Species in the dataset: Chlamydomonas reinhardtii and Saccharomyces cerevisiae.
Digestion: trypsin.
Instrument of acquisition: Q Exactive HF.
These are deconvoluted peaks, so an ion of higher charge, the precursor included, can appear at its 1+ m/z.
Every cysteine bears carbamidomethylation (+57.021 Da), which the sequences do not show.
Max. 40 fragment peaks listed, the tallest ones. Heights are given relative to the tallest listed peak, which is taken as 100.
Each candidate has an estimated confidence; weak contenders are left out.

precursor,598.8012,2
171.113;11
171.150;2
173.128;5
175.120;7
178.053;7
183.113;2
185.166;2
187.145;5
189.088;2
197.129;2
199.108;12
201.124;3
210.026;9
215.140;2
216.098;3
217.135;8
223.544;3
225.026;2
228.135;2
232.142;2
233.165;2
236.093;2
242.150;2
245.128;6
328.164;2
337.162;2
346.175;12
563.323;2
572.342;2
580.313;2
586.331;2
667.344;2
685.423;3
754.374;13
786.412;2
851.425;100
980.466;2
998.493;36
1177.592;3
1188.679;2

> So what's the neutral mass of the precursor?
1195.588 Da, where the mass equals 2 times (m/z − 1.00728).

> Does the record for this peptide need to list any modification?
The answer is no.

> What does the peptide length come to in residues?
10 residues in total.

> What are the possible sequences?
1. TPFPSSEIYR [99%]

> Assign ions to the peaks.
a2+ 171.113; y1+ 175.120; b2+ 199.108; int PF-CO 217.135; int PF 245.128; b3-H2O+ 328.164; b3+ 346.175; y4+ 580.313; y5+ 667.344; y6+ 754.374; y7+ 851.425; y8+ 998.493

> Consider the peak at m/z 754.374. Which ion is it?
You are looking at y6+ at m/z 754.374, which corresponds to the last 6 residues (SSEIYR), charge 1+.

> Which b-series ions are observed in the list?
b2 and b3.

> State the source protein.
Alpha,alpha-trehalose-phosphate synthase [UDP-forming] 56 kDa subunit (TPS1, Q00764, Saccharomyces cerevisiae), residues 186 to 195 (other genes whose proteins hold it: 1).